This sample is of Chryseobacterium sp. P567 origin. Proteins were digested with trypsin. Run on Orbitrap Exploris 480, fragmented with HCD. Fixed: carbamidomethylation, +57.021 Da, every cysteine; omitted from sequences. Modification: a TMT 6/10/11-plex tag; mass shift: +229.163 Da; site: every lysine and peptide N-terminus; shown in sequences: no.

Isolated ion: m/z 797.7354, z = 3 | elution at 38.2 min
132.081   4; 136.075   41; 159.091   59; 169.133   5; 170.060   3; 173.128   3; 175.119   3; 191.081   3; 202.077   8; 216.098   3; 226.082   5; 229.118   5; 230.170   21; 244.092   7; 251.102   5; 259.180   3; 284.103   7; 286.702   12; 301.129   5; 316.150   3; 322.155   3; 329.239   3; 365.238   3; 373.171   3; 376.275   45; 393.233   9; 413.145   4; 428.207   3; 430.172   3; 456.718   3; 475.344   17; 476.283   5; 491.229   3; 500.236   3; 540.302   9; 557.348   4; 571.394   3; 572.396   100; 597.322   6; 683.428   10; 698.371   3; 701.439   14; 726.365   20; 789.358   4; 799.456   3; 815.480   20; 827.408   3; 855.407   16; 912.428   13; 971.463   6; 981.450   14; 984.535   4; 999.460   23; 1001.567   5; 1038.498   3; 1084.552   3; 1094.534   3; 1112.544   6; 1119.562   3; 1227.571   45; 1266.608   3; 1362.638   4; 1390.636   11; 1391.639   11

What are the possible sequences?
1. YFGEEGSIDYWNEPVK (confidence 99%)

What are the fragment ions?
376.275 is y1+ | 475.344 is y2+ | 572.396 is y3+ | 286.702 is y3++ | 701.439 is y4+ | 815.480 is y5+ | 1001.567 is y6+ | 393.233 is b1+ | 540.302 is b2+ | 597.322 is b3+ | 726.365 is b4+ | 855.407 is b5+ | 912.428 is b6+ | 999.460 is b7+ | 1112.544 is b8+ | 1227.571 is b9+ | 1390.636 is b10+ | 683.428 is y4-H2O+ | 984.535 is y6-NH3+ | 981.450 is b7-H2O+ | 1094.534 is b8-H2O+ | 365.238 is a1+ | 698.371 is a4+ | 827.408 is a5+ | 971.463 is a7+ | 1084.552 is a8+ | 1362.638 is a10+ | 216.098 is NE-CO internal | 226.082 is NE-H2O internal | 229.118 is ID internal | 244.092 is NE internal | 301.129 is WN internal | 316.150 is SID internal | 373.171 is GSID internal | 430.172 is WNE internal | 136.075 is immonium Y | 159.091 is immonium W | 230.170 is whole tag | 1391.639 is b10+ isotope